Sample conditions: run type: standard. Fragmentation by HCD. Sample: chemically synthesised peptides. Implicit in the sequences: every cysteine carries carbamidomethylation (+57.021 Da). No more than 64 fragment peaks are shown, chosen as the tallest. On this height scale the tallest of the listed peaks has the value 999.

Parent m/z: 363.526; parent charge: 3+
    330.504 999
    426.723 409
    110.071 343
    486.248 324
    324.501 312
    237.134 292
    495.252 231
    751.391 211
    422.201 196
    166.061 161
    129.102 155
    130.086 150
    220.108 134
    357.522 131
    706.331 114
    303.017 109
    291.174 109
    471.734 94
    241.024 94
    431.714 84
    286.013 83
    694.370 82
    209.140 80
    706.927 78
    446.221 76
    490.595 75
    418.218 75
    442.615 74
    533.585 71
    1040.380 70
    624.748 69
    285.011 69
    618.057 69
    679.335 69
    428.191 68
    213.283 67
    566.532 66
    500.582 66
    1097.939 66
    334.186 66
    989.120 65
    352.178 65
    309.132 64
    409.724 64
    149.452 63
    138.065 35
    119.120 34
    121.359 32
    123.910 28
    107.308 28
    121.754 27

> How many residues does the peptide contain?
Residue count: 9.

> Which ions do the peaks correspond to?
y8(3+) at 330.504, y7(2+) at 426.723, imm. H at 110.071, y8-18(2+) at 486.248, b2 at 237.134, y8(2+) at 495.252, y6 at 751.391, y1-18 at 129.102, y1-17 at 130.086, precursor-18(3+) at 357.522, b8(2+) at 471.734, y5 at 694.370, a2 at 209.140, int(TGMR) at 446.221

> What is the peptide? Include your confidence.
VHTGMRPYK
Match probability: 0.99